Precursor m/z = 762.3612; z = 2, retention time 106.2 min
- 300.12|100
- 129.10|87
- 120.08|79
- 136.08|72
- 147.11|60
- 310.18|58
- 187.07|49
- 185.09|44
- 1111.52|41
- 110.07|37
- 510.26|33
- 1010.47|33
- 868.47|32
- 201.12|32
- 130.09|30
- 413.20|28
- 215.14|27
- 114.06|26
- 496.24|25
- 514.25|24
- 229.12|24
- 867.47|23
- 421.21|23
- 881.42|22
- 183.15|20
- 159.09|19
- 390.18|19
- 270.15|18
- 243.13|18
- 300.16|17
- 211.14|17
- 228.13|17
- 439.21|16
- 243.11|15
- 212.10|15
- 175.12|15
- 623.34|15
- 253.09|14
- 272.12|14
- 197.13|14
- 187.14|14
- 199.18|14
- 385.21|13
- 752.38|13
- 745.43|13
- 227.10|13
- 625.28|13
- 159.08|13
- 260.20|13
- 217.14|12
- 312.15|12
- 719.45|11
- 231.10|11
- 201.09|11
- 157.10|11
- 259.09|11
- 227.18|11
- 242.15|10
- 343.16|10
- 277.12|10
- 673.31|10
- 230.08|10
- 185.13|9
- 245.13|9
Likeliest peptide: (ac)-AADLTEEEIAEYK
Match confidence: 99%
Modified residues: acetylation on the N-terminus; Monoisotopic mass: 1522.7039 Da; Mass error: +2.6 ppm; Intensity explained: 68%; Source protein: EF-hand domain-containing protein (NEMVEDRAFT_v1g216465, A7SRU7); Location: 2-14; Neutral mass: 1522.708 Da; Residues the ladder does not order: none
Fragment ions: b1 = 114.06; y1-H2O = 129.10; y1-NH3 = 130.09; imm(Y) = 136.08; y1 = 147.11; a2 = 157.10; int(AD-CO) = 159.08; b2 = 185.09; int(IA) = 185.13; int(AD) = 187.07; int(LT-CO) = 187.14; int(LT-H2O) = 197.13; int(AE) = 201.09; int(DL-CO) = 201.12; int(LT) = 215.14; int(DL) = 229.12; int(TE) = 231.10; int(EI) = 243.13; int(EE) = 259.09; a3 = 272.12; b3 = 300.12; int(ADL) = 300.16; y2 = 310.18; a4 = 385.21; b4 = 413.20; y3-H2O = 421.21; y3 = 439.21; b5-H2O = 496.24; y4 = 510.26; b5 = 514.25; y5 = 623.34; b6-H2O = 625.28; y6 = 752.38; y7 = 881.42; y8 = 1010.47; y9 = 1111.52

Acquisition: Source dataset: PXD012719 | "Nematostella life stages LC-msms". Biological source: Nematostella vectensis. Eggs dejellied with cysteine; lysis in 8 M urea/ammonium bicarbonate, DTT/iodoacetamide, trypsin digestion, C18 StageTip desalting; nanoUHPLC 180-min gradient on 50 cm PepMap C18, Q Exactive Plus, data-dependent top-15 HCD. Cleaved with trypsin. Fragment ions were generated by HCD.